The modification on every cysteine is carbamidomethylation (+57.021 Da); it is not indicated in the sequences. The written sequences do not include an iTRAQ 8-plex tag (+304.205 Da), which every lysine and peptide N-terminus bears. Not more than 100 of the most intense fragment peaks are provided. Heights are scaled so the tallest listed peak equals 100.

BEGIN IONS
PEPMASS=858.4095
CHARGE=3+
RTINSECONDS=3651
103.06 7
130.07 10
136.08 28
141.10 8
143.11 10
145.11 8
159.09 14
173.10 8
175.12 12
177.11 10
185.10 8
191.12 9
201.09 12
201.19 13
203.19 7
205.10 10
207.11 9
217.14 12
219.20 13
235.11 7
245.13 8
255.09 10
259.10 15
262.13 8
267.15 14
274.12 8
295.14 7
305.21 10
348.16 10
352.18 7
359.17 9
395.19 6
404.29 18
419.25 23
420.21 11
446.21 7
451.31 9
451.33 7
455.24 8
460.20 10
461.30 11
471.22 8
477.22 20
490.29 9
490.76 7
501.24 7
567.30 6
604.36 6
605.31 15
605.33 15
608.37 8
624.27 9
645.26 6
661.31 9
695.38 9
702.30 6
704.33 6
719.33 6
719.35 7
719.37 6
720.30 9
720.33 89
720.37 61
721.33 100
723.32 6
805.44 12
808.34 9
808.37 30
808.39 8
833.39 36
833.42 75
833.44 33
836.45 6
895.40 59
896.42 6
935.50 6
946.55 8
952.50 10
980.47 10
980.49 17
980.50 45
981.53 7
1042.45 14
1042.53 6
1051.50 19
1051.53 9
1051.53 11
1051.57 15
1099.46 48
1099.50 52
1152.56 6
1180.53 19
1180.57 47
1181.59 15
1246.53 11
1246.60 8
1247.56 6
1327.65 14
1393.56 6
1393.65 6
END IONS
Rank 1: NADDIFAEFFGFSSPFGGMGR, 99%
PTMs: only the fixed ones; Calculated mass: 2572.2000 Da; Precursor error: +2.6 ppm; Explained intensity: 42%; Measured neutral mass: 2572.207 Da; Residues whose order the peaks leave open: G11-F12, P15-F16, G18-R21
Identified fragments: 305.21 is cleaved tag | 419.25 is b1 | 420.21 is y4 | 460.20 is y5-NH3 | 477.22 is y5 | 490.29 is b2 | 605.31 is b3 | 704.33 is y7-NH3 | 720.33 is b4 | 721.33 is y7 | 808.37 is y8 | 833.42 is b5 | 895.40 is y9 | 952.50 is a6 | 980.50 is b6 | 1042.45 is y19²⁺ | 1051.53 is b7 | 1099.50 is y11 | 1180.57 is b8 | 1327.65 is b9 | 1393.65 is y13

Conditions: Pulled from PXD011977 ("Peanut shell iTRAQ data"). The sample material stems from Arachis hypogaea. The sample: run type: fraction series; material: shell; extract: high-pH reversed-phase peptide fraction; itraq channels: mixed treatment conditions. Digestion enzyme: trypsin. What were the spectra measured on? TripleTOF 5600.